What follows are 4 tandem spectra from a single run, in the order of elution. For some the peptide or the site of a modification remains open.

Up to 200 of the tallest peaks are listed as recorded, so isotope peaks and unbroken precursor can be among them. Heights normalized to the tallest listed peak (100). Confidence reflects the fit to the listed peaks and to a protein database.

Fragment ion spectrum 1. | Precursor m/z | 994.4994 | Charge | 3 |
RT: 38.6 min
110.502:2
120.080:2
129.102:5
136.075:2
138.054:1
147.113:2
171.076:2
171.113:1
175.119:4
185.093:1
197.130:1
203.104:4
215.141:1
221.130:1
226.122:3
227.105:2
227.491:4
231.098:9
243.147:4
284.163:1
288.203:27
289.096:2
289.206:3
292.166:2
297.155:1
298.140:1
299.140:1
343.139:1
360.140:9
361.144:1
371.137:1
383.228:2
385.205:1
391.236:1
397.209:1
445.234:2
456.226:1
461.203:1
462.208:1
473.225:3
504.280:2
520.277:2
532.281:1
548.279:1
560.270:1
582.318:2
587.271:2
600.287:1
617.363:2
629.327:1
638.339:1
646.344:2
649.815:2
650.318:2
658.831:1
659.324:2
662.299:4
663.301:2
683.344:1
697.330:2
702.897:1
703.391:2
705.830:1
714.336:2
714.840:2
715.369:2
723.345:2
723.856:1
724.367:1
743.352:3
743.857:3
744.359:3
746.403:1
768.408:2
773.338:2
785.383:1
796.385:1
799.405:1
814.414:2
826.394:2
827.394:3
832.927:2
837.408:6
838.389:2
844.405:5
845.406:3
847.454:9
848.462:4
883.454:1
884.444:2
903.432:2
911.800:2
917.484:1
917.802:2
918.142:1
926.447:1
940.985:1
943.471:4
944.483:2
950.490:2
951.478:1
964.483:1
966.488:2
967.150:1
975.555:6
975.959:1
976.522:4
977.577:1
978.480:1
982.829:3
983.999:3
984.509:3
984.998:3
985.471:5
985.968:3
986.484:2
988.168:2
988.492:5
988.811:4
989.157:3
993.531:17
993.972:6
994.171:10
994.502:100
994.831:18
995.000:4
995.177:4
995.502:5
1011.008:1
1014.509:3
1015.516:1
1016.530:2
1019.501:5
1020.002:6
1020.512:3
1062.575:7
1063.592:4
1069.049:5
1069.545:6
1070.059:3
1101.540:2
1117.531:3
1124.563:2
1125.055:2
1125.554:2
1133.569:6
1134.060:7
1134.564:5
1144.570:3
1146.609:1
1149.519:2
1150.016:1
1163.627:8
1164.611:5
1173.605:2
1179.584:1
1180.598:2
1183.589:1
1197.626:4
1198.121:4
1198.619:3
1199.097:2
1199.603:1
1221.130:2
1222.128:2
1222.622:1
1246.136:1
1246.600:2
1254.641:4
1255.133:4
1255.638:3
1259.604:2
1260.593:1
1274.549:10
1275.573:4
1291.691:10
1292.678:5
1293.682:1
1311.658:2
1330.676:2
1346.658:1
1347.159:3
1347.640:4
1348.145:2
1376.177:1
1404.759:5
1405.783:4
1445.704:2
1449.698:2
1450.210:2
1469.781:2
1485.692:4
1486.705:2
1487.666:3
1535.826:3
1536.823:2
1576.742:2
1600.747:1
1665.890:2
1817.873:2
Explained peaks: [(994.502, "p^3 13C"), (288.203, "y(2)"), (994.831, "p^3 13C2"), (994.171, "p^3"), (1291.691, "y(11)"), (847.454, "y(7)"), (231.098, "b(2)"), (360.140, "b(3)"), (1163.627, "y(10)"), (1062.575, "y(9)"), (1133.569, "y(20)^2"), (1069.545, "y(19)^2 13C"), (975.555, "y(8)"), (1020.002, "y(18)^2 13C"), (1069.049, "y(19)^2"), (1404.759, "y(12)"), (1019.501, "y(18)^2"), (844.405, "b(7)"), (988.492, "p-NH3^3"), (1255.133, "y(22)^2 13C"), (1197.626, "y(21)^2"), (1254.641, "y(22)^2"), (175.119, "y(1)"), (848.462, "y(7) 13C"), (943.471, "b(8)"), (203.104, "a(2)"), (1198.121, "y(21)^2 13C"), (243.147, "int(NK)"), (1255.638, "y(22)^2 13C2"), (983.999, "y(17)^2"), (289.206, "y(2) 13C"), (1020.512, "y(18)^2 13C2"), (1014.509, "b(9)"), (984.509, "y(17)^2 13C"), (473.225, "b(4)"), (845.406, "b(7) 13C"), (1347.159, "b(24)^2"), (1198.619, "y(21)^2 13C2"), (827.394, "b(7)-NH3"), (1535.826, "y(13)"), (826.394, "b(7)-H2O"), (723.345, "b(13)^2"), (714.336, "b(13)-H2O^2"), (988.168, "p-H2O^3"), (504.280, "y(4)"), (714.840, "b(13)-H2O^2 13C"), (582.318, "y(10)^2"), (617.363, "y(5)"), (768.408, "y(13)^2"), (587.271, "b(5)"), (1576.742, "b(14)"), (646.344, "y(11)^2"), (1536.823, "y(13) 13C"), (715.369, "b(6)"), (445.234, "a(4)"), (1101.540, "b(10)"), (1445.704, "b(13)"), (1124.563, "y(20)-H2O^2"), (832.927, "y(14)^2"), (649.815, "b(12)-H2O^2"), (650.318, "b(12)-H2O^2 13C"), (1817.873, "b(16)"), (1011.008, "y(18)-NH3^2"), (746.403, "y(6)"), (926.447, "b(8)-NH3"), (883.454, "y(15)^2"), (197.130, "int(IT-H2O)"), (1015.516, "b(9) 13C"), (215.141, "int(IT)"), (702.897, "y(12)^2"), (1246.136, "y(22)-NH3^2"), (171.113, "int(VA)"), (1146.609, "y(10)-NH3"), (658.831, "b(12)^2"), (361.144, "b(3) 13C")]
Leading candidate: TEELNKEVASNTEMIQTSKTEITDLR at M+1, 99%

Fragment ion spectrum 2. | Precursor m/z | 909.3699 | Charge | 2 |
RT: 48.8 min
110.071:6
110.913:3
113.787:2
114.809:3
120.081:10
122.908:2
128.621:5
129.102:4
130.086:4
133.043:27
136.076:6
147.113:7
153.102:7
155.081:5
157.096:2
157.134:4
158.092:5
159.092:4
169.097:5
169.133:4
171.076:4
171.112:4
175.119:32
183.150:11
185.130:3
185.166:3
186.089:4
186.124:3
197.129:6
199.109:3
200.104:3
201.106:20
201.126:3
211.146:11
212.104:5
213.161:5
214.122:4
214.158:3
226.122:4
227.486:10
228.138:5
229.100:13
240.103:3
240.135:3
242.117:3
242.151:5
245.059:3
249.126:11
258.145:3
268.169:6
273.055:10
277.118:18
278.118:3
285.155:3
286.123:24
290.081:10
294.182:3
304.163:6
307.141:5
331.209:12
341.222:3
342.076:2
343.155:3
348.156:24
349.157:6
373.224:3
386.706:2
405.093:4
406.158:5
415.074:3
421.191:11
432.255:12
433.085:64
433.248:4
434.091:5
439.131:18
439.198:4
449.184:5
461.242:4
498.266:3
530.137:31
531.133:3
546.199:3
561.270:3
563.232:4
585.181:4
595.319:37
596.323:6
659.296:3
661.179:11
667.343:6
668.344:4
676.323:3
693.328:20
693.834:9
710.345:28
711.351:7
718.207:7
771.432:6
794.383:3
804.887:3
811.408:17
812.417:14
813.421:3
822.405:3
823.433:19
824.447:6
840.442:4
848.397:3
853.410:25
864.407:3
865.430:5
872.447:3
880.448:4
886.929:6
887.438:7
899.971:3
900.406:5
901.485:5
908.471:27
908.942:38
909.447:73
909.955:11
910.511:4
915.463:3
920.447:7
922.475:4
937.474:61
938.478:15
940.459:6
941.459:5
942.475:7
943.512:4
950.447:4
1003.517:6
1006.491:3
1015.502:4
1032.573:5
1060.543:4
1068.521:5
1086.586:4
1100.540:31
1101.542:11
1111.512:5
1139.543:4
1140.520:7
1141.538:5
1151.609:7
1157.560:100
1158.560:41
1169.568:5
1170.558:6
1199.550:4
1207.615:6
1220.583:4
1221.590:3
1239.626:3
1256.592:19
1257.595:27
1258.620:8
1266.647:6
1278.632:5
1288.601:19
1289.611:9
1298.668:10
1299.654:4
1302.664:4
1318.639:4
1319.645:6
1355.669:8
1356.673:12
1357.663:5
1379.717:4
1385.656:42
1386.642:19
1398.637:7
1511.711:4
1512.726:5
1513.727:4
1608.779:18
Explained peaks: [(1157.560, "y(10)"), (433.085, "b(3)"), (937.474, "y(8)"), (1385.656, "y(12)"), (1158.560, "y(10) 13C"), (595.319, "y(5)"), (175.119, "y(1)"), (1100.540, "y(9)"), (530.137, "b(4)"), (710.345, "y(6)"), (133.043, "C(cam) immonium"), (286.123, "int(PMG)"), (693.328, "y(12)^2"), (201.106, "int(PM-CO)"), (1288.601, "y(11)"), (823.433, "y(7)"), (938.478, "y(8) 13C"), (229.100, "int(PM)"), (331.209, "y(3)"), (432.255, "y(4)"), (1101.542, "y(9) 13C"), (661.179, "b(5)"), (273.055, "b(2)"), (290.081, "int(EC(+57.02))"), (693.834, "y(12)^2 13C"), (1289.611, "y(11) 13C"), (711.351, "y(6) 13C"), (920.447, "y(8)-NH3"), (718.207, "b(6)"), (136.076, "Y immonium"), (596.323, "y(5) 13C"), (434.091, "b(3) 13C"), (449.184, "int(PMGY)"), (158.092, "y(1)-NH3"), (405.093, "a(3)"), (1139.543, "y(10)-H2O"), (129.102, "int(GV-CO)"), (563.232, "int(PMGYN)"), (415.074, "b(3)-H2O"), (258.145, "int(TGV)"), (245.059, "a(2)"), (240.135, "int(TGV-H2O)"), (157.096, "int(GV)")]
Leading candidate: C(+39.99)EC(+57.02)PMGYNLDYTGVR, 75%

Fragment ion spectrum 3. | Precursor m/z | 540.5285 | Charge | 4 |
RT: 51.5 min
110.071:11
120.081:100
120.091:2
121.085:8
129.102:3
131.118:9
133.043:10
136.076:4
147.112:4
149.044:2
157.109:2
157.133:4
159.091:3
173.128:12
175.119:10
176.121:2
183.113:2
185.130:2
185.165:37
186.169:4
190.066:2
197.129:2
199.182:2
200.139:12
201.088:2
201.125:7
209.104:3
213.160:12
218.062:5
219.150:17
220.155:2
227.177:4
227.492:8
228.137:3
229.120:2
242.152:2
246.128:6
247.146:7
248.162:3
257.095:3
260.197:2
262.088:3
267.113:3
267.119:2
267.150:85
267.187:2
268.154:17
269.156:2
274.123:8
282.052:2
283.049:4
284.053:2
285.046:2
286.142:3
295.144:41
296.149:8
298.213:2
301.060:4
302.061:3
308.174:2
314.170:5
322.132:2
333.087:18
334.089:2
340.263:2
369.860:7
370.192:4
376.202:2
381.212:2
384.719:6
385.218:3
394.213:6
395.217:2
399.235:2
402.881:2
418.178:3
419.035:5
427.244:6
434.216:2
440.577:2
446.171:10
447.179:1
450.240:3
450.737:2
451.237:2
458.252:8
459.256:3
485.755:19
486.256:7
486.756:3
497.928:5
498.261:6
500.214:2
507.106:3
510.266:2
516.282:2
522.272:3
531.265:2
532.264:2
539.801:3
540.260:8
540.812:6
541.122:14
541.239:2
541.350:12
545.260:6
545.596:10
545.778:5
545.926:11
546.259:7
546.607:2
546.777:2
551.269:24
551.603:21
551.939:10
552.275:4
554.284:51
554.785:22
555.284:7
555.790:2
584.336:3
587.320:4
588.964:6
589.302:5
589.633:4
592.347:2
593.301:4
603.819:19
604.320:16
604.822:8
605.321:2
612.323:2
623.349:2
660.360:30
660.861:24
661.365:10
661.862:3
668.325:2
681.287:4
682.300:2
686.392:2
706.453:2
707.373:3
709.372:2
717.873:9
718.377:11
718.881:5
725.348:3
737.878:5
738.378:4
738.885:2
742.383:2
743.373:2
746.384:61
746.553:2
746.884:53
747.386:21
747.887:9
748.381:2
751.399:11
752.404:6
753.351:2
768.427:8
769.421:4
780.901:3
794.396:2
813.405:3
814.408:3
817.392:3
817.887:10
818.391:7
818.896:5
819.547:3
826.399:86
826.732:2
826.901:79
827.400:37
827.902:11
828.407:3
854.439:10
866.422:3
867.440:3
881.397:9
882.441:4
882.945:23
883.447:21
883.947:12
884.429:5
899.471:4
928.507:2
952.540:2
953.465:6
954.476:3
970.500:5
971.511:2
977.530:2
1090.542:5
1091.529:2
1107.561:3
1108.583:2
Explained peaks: [(120.081, "F immonium"), (826.399, "y(14)^2"), (267.150, "a(2)"), (826.901, "y(14)^2 13C"), (746.384, "y(13)^2"), (746.884, "y(13)^2 13C"), (554.284, "y(9)^2"), (295.144, "b(2)"), (827.400, "y(14)^2 13C2"), (185.165, "int(VL-CO)"), (660.360, "y(11)^2"), (660.861, "y(11)^2 13C"), (551.269, "y(14)^3"), (882.945, "y(15)^2"), (554.785, "y(9)^2 13C"), (747.386, "y(13)^2 13C2"), (883.447, "y(15)^2 13C"), (551.603, "y(14)^3 13C"), (603.819, "y(10)^2"), (485.755, "y(8)^2"), (333.087, "int(C(+57.02)GD)"), (219.150, "int(FV-CO)"), (268.154, "a(2) 13C"), (604.320, "y(10)^2 13C"), (213.160, "int(VL)"), (883.947, "y(15)^2 13C2"), (827.902, "y(14)^2 13C3"), (751.399, "y(6)-NH3"), (110.071, "H immonium"), (718.377, "y(12)^2 13C"), (133.043, "C(cam) immonium"), (175.119, "y(1)"), (661.365, "y(11)^2 13C2"), (551.939, "y(14)^3 13C2"), (446.171, "int(LC(+57.02)GD)"), (817.887, "y(14)-NH3^2"), (747.887, "y(13)^2 13C3"), (717.873, "y(12)^2"), (604.822, "y(10)^2 13C2"), (458.252, "y(3)"), (768.427, "y(6)"), (296.149, "b(2) 13C"), (121.085, "F immonium 13C"), (274.123, "int(LC(+57.02))"), (555.284, "y(9)^2 13C2"), (369.860, "y(9)^3"), (486.256, "y(8)^2 13C"), (818.391, "y(14)-NH3^2 13C"), (201.125, "int(DL-CO)"), (247.146, "int(FV)"), (246.128, "int(LC(+57.02)-CO)"), (498.261, "y(13)^3 13C"), (384.719, "y(6)^2"), (588.964, "y(15)^3"), (953.465, "y(8)-NH3"), (752.404, "y(6)-NH3 13C"), (394.213, "b(3)"), (497.928, "y(13)^3"), (589.302, "y(15)^3 13C"), (818.896, "y(14)-NH3^2 13C2"), (1090.542, "y(9)-NH3"), (737.878, "y(13)-NH3^2"), (718.881, "y(12)^2 13C2"), (970.500, "y(8)"), (218.062, "int(C(+57.02)G)"), (545.778, "y(9)-NH3^2"), (552.275, "y(14)^3 13C3"), (899.471, "y(7)"), (882.441, "y(7)-NH3"), (370.192, "y(9)^3 13C"), (738.378, "y(13)-NH3^2 13C"), (589.633, "y(15)^3 13C2"), (186.169, "int(VL-CO) 13C"), (286.142, "int(GDL)"), (486.756, "y(8)^2 13C2"), (209.104, "int(HA)"), (450.240, "y(7)^2"), (817.392, "y(14)-H2O^2"), (1107.561, "y(9)"), (159.091, "W immonium"), (385.218, "y(6)^2 13C"), (954.476, "y(8)-NH3 13C"), (459.256, "y(3) 13C"), (661.862, "y(11)^2 13C3"), (971.511, "y(8) 13C"), (220.155, "int(FV-CO) 13C"), (334.089, "int(C(+57.02)GD) 13C"), (605.321, "y(10)^2 13C3"), (269.156, "a(2) 13C2"), (555.790, "y(9)^2 13C3"), (229.120, "int(DL)"), (440.577, "y(11)^3"), (190.066, "int(C(+57.02)G-CO)"), (395.217, "b(3) 13C"), (157.109, "y(1)-H2O"), (402.881, "y(10)^3"), (376.202, "b(3)-H2O"), (450.737, "y(7)^2 13C"), (176.121, "y(1) 13C"), (308.174, "int(VHA)"), (451.237, "y(7)^2 13C2"), (738.885, "y(13)-NH3^2 13C2")]
Leading candidate: FFVLC(+57.02)GDLVHAMPGRPWR at M+1, 99%

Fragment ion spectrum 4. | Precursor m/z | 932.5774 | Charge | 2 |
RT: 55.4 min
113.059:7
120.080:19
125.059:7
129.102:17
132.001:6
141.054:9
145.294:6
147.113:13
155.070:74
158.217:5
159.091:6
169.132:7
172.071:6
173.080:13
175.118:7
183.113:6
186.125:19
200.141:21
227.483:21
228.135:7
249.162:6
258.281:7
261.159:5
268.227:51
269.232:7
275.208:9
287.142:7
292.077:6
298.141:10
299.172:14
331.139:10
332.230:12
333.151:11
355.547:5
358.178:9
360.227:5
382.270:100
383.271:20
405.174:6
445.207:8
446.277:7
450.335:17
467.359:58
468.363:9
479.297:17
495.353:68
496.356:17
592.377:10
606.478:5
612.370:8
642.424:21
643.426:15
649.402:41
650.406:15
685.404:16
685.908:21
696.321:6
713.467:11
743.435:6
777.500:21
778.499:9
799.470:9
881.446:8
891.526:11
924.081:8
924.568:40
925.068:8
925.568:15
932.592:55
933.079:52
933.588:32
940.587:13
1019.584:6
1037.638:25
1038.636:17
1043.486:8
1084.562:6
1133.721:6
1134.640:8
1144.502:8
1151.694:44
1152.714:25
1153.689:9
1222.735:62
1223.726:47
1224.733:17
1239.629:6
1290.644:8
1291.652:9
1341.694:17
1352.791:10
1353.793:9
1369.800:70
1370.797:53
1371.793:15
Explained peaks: [(382.270, "b(2)"), (1369.800, "y(12)"), (495.353, "b(3)"), (1222.735, "y(11)"), (467.359, "a(3)"), (1370.797, "y(12) 13C"), (268.227, "b(1)"), (1151.694, "y(10)"), (649.402, "y(6)"), (924.568, "y(8)"), (200.141, "int(NI-CO)"), (777.500, "y(7)"), (642.424, "b(4)"), (685.908, "y(12)^2 13C"), (383.271, "b(2) 13C"), (120.080, "F immonium"), (186.125, "int(KG)"), (496.356, "b(3) 13C"), (479.297, "y(4)"), (129.102, "y(1)-H2O"), (685.404, "y(12)^2"), (650.406, "y(6) 13C"), (1371.793, "y(12) 13C2"), (643.426, "b(4) 13C"), (925.568, "y(8) 13C"), (299.172, "int(ANL)"), (147.113, "y(1)"), (940.587, "b(7)"), (332.230, "y(3)"), (713.467, "b(5)"), (592.377, "y(5)"), (778.499, "y(7) 13C"), (468.363, "a(3) 13C"), (275.208, "y(2)"), (269.232, "b(1) 13C"), (446.277, "int(LFKG)"), (228.135, "int(NI)"), (261.159, "int(IF)")]
Leading candidate: (+210.20)-GNIFANLFKGLFGKK, 90%
Mass error: +0.9 ppm

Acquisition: The biological material was derived from Bos taurus. The study follows how the rumen epithelium of dairy calves changes in protein make-up from birth to after weaning. Male Holstein calves were sampled at day 0, 30, 60 and 90 of age, five per age. Their rumen epithelium was profiled by label-free shotgun proteomics. Sample conditions: strain: Holstein; material: rumen epithelium. Digestion protease: trypsin. Fragmentation by HCD; spectra measured on Q Exactive HF.